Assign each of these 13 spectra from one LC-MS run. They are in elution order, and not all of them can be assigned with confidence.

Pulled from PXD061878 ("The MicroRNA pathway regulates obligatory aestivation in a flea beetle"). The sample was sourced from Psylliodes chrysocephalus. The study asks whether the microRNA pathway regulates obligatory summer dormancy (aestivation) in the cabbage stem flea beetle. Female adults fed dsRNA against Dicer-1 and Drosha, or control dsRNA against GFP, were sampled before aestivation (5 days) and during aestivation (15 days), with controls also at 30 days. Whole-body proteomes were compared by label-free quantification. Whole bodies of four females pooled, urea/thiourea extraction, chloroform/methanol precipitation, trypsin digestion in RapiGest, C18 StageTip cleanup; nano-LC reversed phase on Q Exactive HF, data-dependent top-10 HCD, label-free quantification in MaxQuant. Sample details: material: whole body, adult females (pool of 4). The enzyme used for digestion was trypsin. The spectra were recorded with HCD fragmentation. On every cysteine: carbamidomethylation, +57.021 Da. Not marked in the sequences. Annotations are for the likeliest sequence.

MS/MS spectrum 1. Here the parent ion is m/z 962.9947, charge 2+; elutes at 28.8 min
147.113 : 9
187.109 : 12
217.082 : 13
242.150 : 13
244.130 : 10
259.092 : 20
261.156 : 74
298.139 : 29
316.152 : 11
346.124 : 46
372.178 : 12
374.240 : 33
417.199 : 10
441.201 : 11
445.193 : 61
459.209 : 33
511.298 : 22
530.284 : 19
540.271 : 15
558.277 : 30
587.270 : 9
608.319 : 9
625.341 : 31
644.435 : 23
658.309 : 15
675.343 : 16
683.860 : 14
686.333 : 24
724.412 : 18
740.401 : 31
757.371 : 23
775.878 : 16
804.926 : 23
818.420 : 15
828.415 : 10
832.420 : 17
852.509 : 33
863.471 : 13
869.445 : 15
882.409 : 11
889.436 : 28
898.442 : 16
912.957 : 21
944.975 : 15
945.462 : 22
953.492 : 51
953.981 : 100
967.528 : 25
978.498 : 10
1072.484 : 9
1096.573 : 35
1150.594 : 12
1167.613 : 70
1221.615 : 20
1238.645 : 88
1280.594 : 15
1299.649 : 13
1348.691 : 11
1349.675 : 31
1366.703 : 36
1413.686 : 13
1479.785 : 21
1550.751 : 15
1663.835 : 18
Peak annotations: 953.98 is parent-17^2+, 1238.65 is y11, 261.16 is y2, 1167.61 is y10, 445.19 is b4, 953.49 is parent-18^2+, 346.12 is SEE internal, 1366.70 is y12, 1096.57 is y9, 852.51 is y7, 459.21 is SEEL internal, 374.24 is y3, 625.34 is y5, 1349.68 is y12-17, 740.40 is y13^2+, 558.28 is b5, 298.14 is b3-18, 889.44 is b16^2+, 967.53 is y8, 686.33 is b6, 804.93 is y14^2+, 757.37 is b7, 511.30 is y4, 912.96 is y16^2+, 1479.79 is y13, 1221.62 is y11-17, 259.09 is EE internal, 530.28 is a5, 724.41 is y6, 1663.84 is b15, 832.42 is b15^2+, 675.34 is y12-17^2+, 775.88 is b14^2+, 1550.75 is b14, 869.45 is y15^2+, 540.27 is b5-18, 683.86 is y12^2+, 242.15 is LQ internal, 217.08 is SE internal, 1413.69 is b13, 1299.65 is b12, 372.18 is EEL internal, 1150.59 is y10-17, 187.11 is b2, 316.15 is b3, 1348.69 is y12-18, 244.13 is y2-17, 417.20 is a4, 828.42 is b8, 1072.48 is b10, 147.11 is y1, 608.32 is y5-17
Peptide: VSEELQAAEDKVNHLNK via the M+1 peak
P(correct): 99%
Bonds covered: 16 of 16
Organism: Psylliodes chrysocephalus

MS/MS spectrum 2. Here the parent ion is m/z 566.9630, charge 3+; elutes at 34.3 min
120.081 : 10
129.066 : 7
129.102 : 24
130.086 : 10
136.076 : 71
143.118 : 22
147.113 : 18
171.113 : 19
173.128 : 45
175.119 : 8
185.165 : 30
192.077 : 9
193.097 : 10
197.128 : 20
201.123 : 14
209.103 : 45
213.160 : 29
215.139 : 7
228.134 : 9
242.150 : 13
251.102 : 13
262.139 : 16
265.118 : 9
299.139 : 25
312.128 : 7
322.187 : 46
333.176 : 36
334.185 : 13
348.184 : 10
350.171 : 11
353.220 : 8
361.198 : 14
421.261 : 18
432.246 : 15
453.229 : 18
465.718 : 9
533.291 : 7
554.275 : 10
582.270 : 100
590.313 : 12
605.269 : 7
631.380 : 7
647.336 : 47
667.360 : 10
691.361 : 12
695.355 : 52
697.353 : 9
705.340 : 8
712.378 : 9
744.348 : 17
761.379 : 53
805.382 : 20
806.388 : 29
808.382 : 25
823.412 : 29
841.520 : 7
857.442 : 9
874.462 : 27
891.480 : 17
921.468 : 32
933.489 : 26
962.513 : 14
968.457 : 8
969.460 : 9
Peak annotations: 582.27 is b5, 761.38 is y8, 695.36 is b6, 647.34 is y7, 322.19 is b3, 209.10 is b2, 173.13 is TV-28 internal, 333.18 is y3, 823.41 is b7, 806.39 is b7-17, 874.46 is y9, 129.10 is y1-18, 143.12 is VA-28 internal, 171.11 is VA internal, 453.23 is b4, 147.11 is y1, 744.35 is y8-17, 262.14 is y2, 432.25 is y4, 201.12 is TV internal, 242.15 is IQ internal, 590.31 is y6, 554.28 is a5, 130.09 is y1-17, 348.18 is b6^2+, 667.36 is a6, 228.13 is LN internal, 857.44 is y9-17, 533.29 is y5
Peptide: AHIMEIQLNGGTVADK via the M+2 peak
P(correct): 99%
Bonds covered: 14 of 15
Organism: Psylliodes chrysocephalus

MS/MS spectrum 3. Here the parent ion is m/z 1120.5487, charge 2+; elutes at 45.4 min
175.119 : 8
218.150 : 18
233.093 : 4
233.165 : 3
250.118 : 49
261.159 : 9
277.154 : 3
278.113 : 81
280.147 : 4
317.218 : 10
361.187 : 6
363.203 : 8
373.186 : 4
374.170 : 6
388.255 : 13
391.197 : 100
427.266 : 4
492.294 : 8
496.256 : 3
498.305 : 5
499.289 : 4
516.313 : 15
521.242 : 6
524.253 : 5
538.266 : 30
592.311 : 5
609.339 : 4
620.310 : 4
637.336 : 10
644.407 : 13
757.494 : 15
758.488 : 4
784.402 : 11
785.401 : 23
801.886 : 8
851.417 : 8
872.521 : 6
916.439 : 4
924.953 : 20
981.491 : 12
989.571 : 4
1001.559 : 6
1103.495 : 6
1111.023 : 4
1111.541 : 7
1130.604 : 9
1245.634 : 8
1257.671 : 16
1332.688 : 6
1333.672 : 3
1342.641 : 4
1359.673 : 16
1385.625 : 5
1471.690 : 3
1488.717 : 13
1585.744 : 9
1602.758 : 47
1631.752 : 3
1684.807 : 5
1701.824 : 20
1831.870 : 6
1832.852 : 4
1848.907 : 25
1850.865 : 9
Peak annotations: 391.20 is b3, 278.11 is b2, 250.12 is a2, 1602.76 is y14, 538.27 is b4, 1848.91 is y16, 924.95 is y16^2+, 1701.82 is y15, 218.15 is y2, 1359.67 is y12, 516.31 is y5, 757.49 is y7, 388.26 is y4, 1488.72 is y13, 644.41 is y6, 981.49 is y17^2+, 317.22 is y3, 637.34 is b5, 1130.60 is y10, 261.16 is IF internal, 1585.74 is y14-17, 1245.63 is y11, 363.20 is a3, 851.42 is y15^2+, 801.89 is y14^2+, 1111.54 is parent-17^2+, 521.24 is b4-17, 872.52 is y8, 374.17 is b3-17, 361.19 is FVN internal, 1831.87 is y16-17, 1001.56 is y9, 1684.81 is y15-17, 609.34 is a5, 373.19 is b3-18, 499.29 is y5-17, 620.31 is b5-17, 1342.64 is y12-17, 916.44 is y16-17^2+, 427.27 is KQAV internal, 233.17 is IF-28 internal, 277.15 is YI internal, 1471.69 is y13-17
Peptide: NYIFVNENDEEDLKQAVAK via the M+1 peak
P(correct): 99%
Bonds covered: 16 of 18
Organism: Psylliodes chrysocephalus

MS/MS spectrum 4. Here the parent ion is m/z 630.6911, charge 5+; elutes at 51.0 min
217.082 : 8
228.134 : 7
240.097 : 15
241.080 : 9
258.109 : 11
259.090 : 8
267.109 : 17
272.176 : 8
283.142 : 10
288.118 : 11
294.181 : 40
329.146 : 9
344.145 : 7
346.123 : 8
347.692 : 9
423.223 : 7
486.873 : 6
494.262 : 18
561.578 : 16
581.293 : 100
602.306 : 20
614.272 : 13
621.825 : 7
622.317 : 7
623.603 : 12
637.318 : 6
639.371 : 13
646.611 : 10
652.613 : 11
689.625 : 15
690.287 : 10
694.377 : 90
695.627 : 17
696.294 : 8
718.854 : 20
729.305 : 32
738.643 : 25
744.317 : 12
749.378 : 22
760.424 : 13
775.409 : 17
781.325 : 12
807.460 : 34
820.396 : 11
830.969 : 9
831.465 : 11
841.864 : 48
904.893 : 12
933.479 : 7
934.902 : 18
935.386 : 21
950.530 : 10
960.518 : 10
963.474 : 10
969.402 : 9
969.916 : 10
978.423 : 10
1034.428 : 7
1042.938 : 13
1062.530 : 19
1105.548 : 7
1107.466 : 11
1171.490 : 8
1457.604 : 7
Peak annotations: 581.29 is y5, 694.38 is y6, 841.86 is b14^2+, 294.18 is y2, 807.46 is y7, 729.31 is b12^2+, 738.64 is b18^3+, 494.26 is y4, 934.90 is b15^2+, 695.63 is b17^3+, 267.11 is b2, 561.58 is b14^3+, 240.10 is EQ-18 internal, 1042.94 is b17^2+, 781.33 is b19^3+, 623.60 is b15^3+, 1107.47 is b18^2+, 258.11 is EQ internal, 652.61 is b16^3+, 288.12 is SAE internal, 978.42 is b16^2+, 347.69 is y6^2+, 241.08 is EE-18 internal, 217.08 is SE internal, 1171.49 is b19^2+, 259.09 is EE internal, 346.12 is SEE internal, 1457.60 is b12, 423.22 is y3, 1034.43 is b17-17^2+
Peptide: HETFFKDDANHDPQWSEEQIISAEFK via the M+1 peak
P(correct): 99%
Bonds covered: 13 of 25
Organism: Psylliodes chrysocephalus

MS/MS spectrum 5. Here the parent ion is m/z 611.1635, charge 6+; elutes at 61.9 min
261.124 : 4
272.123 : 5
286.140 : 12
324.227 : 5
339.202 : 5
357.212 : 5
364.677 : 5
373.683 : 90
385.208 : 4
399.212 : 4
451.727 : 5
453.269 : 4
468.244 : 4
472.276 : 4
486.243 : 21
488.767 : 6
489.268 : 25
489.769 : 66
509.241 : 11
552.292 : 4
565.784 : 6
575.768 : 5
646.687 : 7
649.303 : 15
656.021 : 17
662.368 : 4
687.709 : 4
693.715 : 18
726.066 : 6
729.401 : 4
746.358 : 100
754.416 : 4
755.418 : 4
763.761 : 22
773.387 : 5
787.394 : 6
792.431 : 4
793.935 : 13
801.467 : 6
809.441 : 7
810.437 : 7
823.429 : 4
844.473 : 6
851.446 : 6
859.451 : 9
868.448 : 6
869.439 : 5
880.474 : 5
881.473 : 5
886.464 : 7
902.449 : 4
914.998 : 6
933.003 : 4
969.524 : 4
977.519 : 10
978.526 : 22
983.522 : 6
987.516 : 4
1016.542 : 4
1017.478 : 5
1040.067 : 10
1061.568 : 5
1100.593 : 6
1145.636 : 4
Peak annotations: 746.36 is y6, 373.68 is y6^2+, 763.76 is b20^3+, 486.24 is y4, 693.72 is b18^3+, 656.02 is b17^3+, 649.30 is y5, 286.14 is IDG internal, 509.24 is y9^2+, 1040.07 is b18^2+, 886.46 is b7, 565.78 is y10^2+, 844.47 is b22^3+, 868.45 is b7-18, 726.07 is b19^3+, 1100.59 is b9, 915.00 is b16^2+, 787.39 is b6, 983.52 is b17^2+, 364.68 is y6-18^2+, 869.44 is b7-17, 1017.48 is y9, 451.73 is y8^2+, 272.12 is DGV internal, 324.23 is LPI internal, 472.28 is b4, 902.45 is y8, 453.27 is PILE internal, 755.42 is b13-18^2+, 987.52 is b8, 399.21 is y3, 385.21 is IDGV internal, 261.12 is PY internal, 552.29 is PFGHL internal
Peptide: ITKEEWVTLKPTTPFGHLPILEIDGVPYSHSR via the M+1 peak
P(correct): 99%
Bonds covered: 17 of 31
Organism: Psylliodes chrysocephalus

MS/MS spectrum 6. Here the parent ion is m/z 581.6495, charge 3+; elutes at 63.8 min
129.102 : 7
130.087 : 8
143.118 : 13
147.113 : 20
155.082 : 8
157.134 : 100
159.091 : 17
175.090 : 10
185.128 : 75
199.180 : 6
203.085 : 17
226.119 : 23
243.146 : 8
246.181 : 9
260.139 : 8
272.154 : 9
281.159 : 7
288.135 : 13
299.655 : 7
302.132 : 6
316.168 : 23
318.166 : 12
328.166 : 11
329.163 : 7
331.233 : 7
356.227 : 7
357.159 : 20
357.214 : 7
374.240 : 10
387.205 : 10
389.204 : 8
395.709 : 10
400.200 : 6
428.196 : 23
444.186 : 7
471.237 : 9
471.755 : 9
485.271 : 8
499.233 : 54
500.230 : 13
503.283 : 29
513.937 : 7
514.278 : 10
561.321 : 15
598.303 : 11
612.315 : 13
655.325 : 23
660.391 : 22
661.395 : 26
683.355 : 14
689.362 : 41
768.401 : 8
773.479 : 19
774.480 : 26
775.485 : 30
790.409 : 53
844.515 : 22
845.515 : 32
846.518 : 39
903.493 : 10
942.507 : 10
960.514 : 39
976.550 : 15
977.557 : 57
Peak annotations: 157.13 is a2, 185.13 is b2, 499.23 is PGAMAA internal, 790.41 is y6, 689.36 is y5, 960.51 is y8, 503.28 is y4, 226.12 is APG internal, 428.20 is PGAMA internal, 147.11 is y1, 357.16 is PGAM internal, 203.09 is AM internal, 159.09 is Imm-W, 683.36 is b8, 612.32 is b7, 288.14 is TW internal, 374.24 is y3, 942.51 is y8-18, 903.49 is y7, 395.71 is y6^2+, 175.09 is AM-28 internal, 471.76 is y8-18^2+, 246.18 is y2, 260.14 is TW-28 internal, 130.09 is y1-17, 485.27 is y4-18, 155.08 is PG internal, 356.23 is y3-18, 357.21 is y3-17, 129.10 is y1-18, 444.19 is WEQ internal
Peptide: LAPGAMAAVGLTWEQVK via the M+1 peak
P(correct): 99%
Bonds covered: 11 of 16
Organism: Psylliodes chrysocephalus

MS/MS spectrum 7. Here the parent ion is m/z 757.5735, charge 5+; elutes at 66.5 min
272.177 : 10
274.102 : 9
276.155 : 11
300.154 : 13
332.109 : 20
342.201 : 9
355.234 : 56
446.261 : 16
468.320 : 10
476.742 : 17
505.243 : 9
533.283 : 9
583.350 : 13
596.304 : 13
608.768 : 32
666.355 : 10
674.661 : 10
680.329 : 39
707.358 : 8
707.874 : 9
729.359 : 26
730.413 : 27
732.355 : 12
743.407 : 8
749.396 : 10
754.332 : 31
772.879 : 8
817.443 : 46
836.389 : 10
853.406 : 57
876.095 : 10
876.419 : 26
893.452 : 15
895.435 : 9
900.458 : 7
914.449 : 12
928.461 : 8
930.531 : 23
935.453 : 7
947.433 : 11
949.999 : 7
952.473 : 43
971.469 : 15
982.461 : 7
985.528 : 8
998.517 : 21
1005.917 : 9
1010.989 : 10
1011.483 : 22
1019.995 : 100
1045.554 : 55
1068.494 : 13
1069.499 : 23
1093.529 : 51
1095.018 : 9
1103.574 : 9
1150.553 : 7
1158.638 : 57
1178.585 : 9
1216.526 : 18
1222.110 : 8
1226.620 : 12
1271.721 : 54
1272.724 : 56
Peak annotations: 1020.00 is y17^2+, 853.41 is b8, 1093.53 is y18^2+, 952.47 is b9, 680.33 is y17^3+, 754.33 is b7, 729.36 is y18^3+, 1011.48 is y17-17^2+, 971.47 is y16^2+, 914.45 is y15^2+, 1010.99 is y17-18^2+, 1178.59 is y20^2+, 505.24 is FKDN internal, 1222.11 is y21^2+, 707.36 is y11^2+, 935.45 is b9-17
Peptide: NPVQEDAVVISGMSGIFPNSNNVDEFKDNLYNKK via the M+1 peak
P(correct): 90%
Bonds covered: 10 of 33
Organism: Psylliodes chrysocephalus

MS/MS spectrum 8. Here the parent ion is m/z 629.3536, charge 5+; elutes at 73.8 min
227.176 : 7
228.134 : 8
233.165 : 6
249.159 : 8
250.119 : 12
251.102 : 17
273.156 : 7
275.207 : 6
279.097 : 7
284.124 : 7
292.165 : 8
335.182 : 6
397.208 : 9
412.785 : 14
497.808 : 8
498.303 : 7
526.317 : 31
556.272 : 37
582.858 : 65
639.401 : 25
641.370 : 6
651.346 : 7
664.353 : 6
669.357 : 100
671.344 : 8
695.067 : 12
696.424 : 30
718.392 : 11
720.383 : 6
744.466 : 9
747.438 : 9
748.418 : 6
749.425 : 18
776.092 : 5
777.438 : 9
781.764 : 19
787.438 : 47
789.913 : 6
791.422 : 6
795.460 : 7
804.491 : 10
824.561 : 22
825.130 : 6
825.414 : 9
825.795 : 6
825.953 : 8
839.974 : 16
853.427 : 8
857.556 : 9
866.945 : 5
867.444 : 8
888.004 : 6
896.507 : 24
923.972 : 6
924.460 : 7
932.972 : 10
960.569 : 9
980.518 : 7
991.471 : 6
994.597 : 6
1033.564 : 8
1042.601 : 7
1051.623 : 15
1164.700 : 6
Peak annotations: 669.36 is b7, 582.86 is y10^2+, 787.44 is y20^3+, 556.27 is b6, 526.32 is y9^2+, 696.42 is y12^2+, 639.40 is y11^2+, 896.51 is y16^2+, 749.43 is y19^3+, 839.97 is y15^2+, 1051.62 is y9, 695.07 is y18^3+, 932.97 is b17^2+, 960.57 is y17^2+, 857.56 is y7, 744.47 is y6, 397.21 is PADL internal, 292.17 is YK internal, 228.13 is LN internal, 497.81 is y8^2+, 867.44 is b16-17^2+, 284.12 is PAD internal, 980.52 is b18-18^2+, 924.46 is b17-17^2+, 498.30 is y13^3+, 227.18 is LL internal, 651.35 is b7-18, 273.16 is b3, 275.21 is y2, 335.18 is b7^2+, 789.91 is b14^2+, 825.13 is y21^3+, 888.00 is y16-17^2+, 994.60 is y8, 923.97 is b17-18^2+, 1164.70 is y10, 866.95 is b16-18^2+
Peptide: SGKPADLLNYYKIDATNIIGHIQEVLKK via the M+1 peak
P(correct): 99%
Bonds covered: 19 of 27
Organism: Psylliodes chrysocephalus

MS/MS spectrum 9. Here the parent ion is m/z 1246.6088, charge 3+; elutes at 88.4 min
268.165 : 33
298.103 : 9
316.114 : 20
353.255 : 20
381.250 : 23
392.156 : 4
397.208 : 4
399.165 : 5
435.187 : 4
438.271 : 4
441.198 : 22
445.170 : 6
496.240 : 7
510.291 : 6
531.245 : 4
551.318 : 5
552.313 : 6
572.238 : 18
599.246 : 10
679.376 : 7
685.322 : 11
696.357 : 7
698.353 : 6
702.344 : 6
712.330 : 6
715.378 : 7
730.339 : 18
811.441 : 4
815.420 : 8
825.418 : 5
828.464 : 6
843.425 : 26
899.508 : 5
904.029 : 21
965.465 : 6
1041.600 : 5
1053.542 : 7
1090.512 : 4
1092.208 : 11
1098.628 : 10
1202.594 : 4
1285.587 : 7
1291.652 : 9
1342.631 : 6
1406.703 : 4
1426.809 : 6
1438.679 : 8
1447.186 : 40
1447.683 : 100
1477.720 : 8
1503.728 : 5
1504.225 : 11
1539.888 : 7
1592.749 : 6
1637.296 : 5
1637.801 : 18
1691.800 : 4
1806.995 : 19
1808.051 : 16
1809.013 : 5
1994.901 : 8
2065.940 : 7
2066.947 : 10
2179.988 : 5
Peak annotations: 1447.68 is y25^2+ iso1, 1447.19 is y25^2+, 268.17 is PGL internal, 843.43 is b8, 381.25 is PGLI internal, 316.11 is b3, 730.34 is b7, 1637.80 is y29^2+ iso1, 1504.23 is y26^2+ iso1, 599.25 is b6-18, 2066.95 is y18 iso1, 1291.65 is y10, 298.10 is b3-18, 1994.90 is y17, 1477.72 is y12, 1438.68 is y25-17^2+, 715.38 is PLINNY internal, 1053.54 is b10, 1285.59 is y22^2+, 679.38 is y5, 2065.94 is y18, 712.33 is b7-18, 702.34 is a7, 445.17 is b4-18, 552.31 is PLINN internal, 1592.75 is y13, 1503.73 is y26^2+, 825.42 is b8-18, 551.32 is y4, 1637.30 is y29^2+, 438.27 is PLIN internal, 392.16 is NNY internal, 1691.80 is y14
Peptide: EGEFPGLIPLINNYLAGMDVDADTHCTIQQYLK via the M+2 peak
P(correct): 65%
Runners-up: EGEFPGLIPLINN(+0.98)YLAGMDVDADTHCTIQQYLK via the M+1 peak (10%); EGEFPGLIPLIN(+0.98)NYLAGMDVDADTHCTIQQYLK via the M+1 peak (10%)
Either deamidation, or the instrument picked a heavier isotope.
Organism: Psylliodes chrysocephalus

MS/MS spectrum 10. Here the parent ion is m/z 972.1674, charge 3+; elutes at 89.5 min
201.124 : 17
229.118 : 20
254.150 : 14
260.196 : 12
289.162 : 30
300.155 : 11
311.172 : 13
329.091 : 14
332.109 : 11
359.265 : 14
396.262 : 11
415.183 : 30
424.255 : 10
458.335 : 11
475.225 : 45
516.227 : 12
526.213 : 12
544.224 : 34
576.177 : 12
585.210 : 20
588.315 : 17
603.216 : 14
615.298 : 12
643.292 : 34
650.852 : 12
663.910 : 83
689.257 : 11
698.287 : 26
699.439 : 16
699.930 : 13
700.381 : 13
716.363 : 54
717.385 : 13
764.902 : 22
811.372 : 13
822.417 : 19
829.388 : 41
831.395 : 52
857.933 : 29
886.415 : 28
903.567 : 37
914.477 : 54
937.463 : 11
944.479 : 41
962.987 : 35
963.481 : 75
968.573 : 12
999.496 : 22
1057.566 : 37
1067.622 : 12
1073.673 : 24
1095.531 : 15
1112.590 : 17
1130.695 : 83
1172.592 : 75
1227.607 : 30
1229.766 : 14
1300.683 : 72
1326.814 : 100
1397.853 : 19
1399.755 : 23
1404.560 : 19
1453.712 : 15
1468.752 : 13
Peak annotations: 1326.81 is y13, 663.91 is y13^2+, 1130.70 is y11, 829.39 is b7, 903.57 is y8, 415.18 is N(+0.98)DIA internal, 698.29 is b6-18, 1073.67 is y10, 585.21 is b5-18, 1397.85 is y14, 1404.56 is b12, 254.15 is PVG internal, 359.27 is y3, 603.22 is b5, 1229.77 is y12, 329.09 is b3-18, 311.17 is PVGG internal, 811.37 is b7-18, 260.20 is y2, 458.34 is y4, 332.11 is TN(+0.98)D internal, 300.16 is DIA internal, 424.26 is PVGGI internal
Peptide: EGCQQLIDETN(+0.98)DIAPVGGIFNLAVVLK
P(correct): 90%
Bonds covered: 12 of 26
Organism: Psylliodes chrysocephalus

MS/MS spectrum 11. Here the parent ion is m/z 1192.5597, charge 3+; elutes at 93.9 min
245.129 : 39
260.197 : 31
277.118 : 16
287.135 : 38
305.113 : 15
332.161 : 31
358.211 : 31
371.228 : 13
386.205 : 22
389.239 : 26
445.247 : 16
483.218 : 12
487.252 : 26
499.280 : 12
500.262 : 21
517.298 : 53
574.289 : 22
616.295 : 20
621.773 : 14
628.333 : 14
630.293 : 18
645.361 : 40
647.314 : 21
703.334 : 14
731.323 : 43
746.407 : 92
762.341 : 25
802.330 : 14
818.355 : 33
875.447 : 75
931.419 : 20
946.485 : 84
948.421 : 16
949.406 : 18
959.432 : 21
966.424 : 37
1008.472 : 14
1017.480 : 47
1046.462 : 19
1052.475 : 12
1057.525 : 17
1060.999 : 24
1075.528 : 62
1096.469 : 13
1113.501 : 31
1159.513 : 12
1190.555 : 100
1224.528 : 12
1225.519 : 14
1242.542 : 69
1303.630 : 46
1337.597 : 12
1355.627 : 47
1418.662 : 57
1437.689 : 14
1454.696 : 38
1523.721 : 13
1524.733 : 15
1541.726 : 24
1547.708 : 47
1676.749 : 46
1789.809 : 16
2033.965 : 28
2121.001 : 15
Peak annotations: 1190.56 is y10, 746.41 is y6, 946.49 is y8, 875.45 is y7, 1242.54 is b11, 1075.53 is y9, 1418.66 is y12, 517.30 is y4, 1017.48 is y17^2+, 1547.71 is y13, 1355.63 is b12, 1303.63 is y11, 1676.75 is y14, 731.32 is PFLEED internal, 645.36 is y5, 245.13 is PF internal, 287.14 is b3, 1454.70 is b13, 966.42 is b9, 358.21 is a4, 1113.50 is b10, 332.16 is SPF internal, 260.20 is y2, 2033.97 is y17, 487.25 is PFLE internal, 389.24 is y3, 762.34 is b7, 1061.00 is y18^2+, 1541.73 is b14, 386.21 is b4, 647.31 is b6, 616.30 is PFLEE internal, 630.29 is b6-17, 949.41 is b9-17, 1057.53 is y9-18, 277.12 is FE internal, 948.42 is b9-18, 445.25 is SPFL internal, 2121.00 is y18, 1524.73 is b14-18 iso1, 802.33 is b8-17, 1225.52 is b11-17, 628.33 is y5-17, 1008.47 is y17-18^2+, 1523.72 is b14-18, 371.23 is y3-18, 1096.47 is b10-17, 1224.53 is b11-18, 483.22 is b5-17, 1052.48 is y18-17^2+
Peptide: TGQVNFDGFFEIVSPFLEEDLDEAETQQELK via the M+1 peak
P(correct): 99%
Bonds covered: 23 of 30
Organism: Psylliodes chrysocephalus

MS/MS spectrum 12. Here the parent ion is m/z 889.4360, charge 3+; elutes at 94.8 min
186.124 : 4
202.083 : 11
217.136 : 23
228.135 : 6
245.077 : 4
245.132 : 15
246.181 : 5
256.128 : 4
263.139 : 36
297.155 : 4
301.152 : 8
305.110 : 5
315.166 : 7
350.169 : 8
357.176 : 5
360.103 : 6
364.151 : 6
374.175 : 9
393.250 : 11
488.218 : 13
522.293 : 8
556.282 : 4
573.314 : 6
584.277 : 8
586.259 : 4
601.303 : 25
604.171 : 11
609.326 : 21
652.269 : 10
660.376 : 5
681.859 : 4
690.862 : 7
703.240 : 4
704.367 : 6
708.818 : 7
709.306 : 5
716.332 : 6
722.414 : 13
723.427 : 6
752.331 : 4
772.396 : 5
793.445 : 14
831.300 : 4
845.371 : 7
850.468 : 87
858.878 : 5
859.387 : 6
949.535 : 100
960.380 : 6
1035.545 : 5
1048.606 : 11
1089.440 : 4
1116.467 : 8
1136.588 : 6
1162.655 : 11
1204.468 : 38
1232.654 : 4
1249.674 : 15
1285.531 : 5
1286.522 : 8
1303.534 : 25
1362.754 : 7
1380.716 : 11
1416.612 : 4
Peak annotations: 949.54 is y9, 850.47 is y8, 1204.47 is b10, 1303.53 is b11, 601.30 is b5, 217.14 is a2, 609.33 is y5, 1249.67 is y12, 245.13 is b2, 793.45 is y7, 488.22 is b4, 722.41 is y6, 1162.66 is y11, 202.08 is SN internal, 393.25 is y3, 1048.61 is y10, 374.18 is b3, 522.29 is y4, 301.15 is SNV internal, 1286.52 is b11-17, 584.28 is b5-17, 315.17 is LSN internal, 1362.75 is y13, 845.37 is b7, 573.31 is y11-17^2+, 716.33 is b6, 360.10 is DED internal, 364.15 is SEF internal, 228.14 is NI internal, 1285.53 is b11-18, 246.18 is y2, 357.18 is LEN internal, 1416.61 is b12, 1089.44 is b9, 1232.65 is y12-17, 297.16 is LSN-18 internal, 245.08 is DE internal
Peptide: MLENIDEDEDVLSNVVGALSEFVK via the M+1 peak
P(correct): 99%
Bonds covered: 20 of 23
Organism: Psylliodes chrysocephalus

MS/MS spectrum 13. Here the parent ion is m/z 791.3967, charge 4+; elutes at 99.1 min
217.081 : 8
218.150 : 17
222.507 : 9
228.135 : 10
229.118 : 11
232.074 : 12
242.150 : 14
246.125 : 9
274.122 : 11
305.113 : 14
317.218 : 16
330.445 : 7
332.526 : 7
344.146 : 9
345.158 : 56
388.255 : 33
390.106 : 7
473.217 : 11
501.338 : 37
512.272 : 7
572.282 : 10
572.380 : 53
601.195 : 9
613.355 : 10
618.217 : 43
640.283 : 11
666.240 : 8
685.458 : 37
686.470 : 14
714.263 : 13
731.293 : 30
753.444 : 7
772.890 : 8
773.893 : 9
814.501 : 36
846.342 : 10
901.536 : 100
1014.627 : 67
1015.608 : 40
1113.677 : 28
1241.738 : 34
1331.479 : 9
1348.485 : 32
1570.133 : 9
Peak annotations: 901.54 is y9, 1014.63 is y10, 345.16 is LCA internal, 572.38 is y6, 618.22 is b5, 501.34 is y5, 685.46 is y7, 814.50 is y8, 1241.74 is y12, 388.26 is y4, 1348.49 is b12, 731.29 is b6, 1113.68 is y11, 218.15 is y2, 317.22 is y3, 242.15 is IQ internal, 714.26 is b6-17, 232.07 is CA internal, 473.22 is CAIQ internal, 229.12 is b2, 274.12 is CI internal, 228.14 is QV internal, 846.34 is b7, 1331.48 is b12-17, 344.15 is b3, 601.20 is b5-17, 246.13 is CI-28 internal, 217.08 is DT internal, 390.11 is DNC internal
Peptide: DLDNCIDNDTGDILCAIQVISEIAIAVAK via the M+3 peak
P(correct): 99%
Bonds covered: 17 of 28
Organism: Psylliodes chrysocephalus